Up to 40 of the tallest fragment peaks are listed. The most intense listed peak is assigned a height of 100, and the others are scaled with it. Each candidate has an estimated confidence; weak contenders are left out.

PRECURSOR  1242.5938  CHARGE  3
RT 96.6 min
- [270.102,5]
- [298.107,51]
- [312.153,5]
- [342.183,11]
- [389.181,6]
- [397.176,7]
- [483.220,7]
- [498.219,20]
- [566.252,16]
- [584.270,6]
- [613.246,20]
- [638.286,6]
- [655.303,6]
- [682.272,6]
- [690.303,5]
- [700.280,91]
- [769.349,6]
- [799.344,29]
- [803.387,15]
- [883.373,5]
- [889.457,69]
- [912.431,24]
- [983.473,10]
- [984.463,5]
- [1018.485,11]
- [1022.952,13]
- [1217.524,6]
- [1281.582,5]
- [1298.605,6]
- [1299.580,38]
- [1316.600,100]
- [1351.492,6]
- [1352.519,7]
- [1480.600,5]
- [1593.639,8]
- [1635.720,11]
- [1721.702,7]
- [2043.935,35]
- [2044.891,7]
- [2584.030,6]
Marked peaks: 298.107 -> y2 +C[Trioxidation]K | 397.176 -> y3 +V | 498.219 -> y4 +T | 613.246 -> y5 +D | 700.280 -> y6 +S | 799.344 -> y7 +V | 912.431 -> y8 +L | 983.473 -> y9 +A | 690.303 -> b7 | 803.387 -> b8 +I | 1217.524 -> b12 | 1316.600 -> b13 +V | 682.272 -> y6-H2O | 1298.605 -> b13-H2O | 1299.580 -> b13-NH3 | 312.153 -> int. PVD | 483.220 -> int. PVDGN
Best match: FPSESAAINGENVPVDGNTAIADTGTTLALVSDTVC[Trioxidation]K
Certainty: uncertain

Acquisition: In terms of species, the sample is from Sordaria macrospora. Conditions of this sample: strain: R19027 (wild type); genotype: wild type; genome: PRJNA391581; material: mycelium; time: 7 days; medium: BMM liquid medium; method: trypsin digestion, pH 8. Protein cleavage by trypsin.